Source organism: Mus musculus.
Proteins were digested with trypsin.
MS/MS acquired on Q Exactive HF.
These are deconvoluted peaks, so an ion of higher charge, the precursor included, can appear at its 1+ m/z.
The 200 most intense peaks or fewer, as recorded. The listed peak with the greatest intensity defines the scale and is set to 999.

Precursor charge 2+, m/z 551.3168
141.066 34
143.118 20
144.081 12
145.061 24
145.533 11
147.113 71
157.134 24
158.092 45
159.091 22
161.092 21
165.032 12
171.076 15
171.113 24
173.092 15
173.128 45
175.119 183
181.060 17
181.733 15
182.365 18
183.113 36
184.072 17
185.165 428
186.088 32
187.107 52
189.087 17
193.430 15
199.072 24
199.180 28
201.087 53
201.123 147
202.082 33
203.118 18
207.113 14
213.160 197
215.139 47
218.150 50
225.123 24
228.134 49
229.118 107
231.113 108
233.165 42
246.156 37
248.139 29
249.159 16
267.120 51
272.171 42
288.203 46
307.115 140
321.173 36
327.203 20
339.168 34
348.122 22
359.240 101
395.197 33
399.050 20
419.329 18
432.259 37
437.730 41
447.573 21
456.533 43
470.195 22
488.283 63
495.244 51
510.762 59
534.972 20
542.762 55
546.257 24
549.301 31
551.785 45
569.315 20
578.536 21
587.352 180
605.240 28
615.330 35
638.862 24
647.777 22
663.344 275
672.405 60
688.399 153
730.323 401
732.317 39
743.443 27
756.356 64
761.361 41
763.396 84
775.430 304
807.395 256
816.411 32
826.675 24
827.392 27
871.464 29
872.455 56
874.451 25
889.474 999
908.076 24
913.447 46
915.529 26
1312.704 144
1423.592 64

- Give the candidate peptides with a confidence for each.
  VLNSTVELAR
Reliability: 99%

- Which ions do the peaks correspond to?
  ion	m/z
y1	175.119
y2	246.156
y3	359.240
y4	488.283
y5	587.352
y6	688.399
y7	775.430
y8	889.474
b2	213.160
b3	327.203
y1-NH3	158.092
y8-H2O	871.464
y8-NH3	872.455
a2	185.165
int ST-CO	161.092
int ST-H2O	171.076
int TV-CO	173.128
int TV-H2O	183.113
int NS-H2O	184.072
int ST	189.087
int TV	201.123
int NS	202.082
int LN	228.134
int VE	229.118

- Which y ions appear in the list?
  y1, y2, y3, y4, y5, y6, y7 and y8.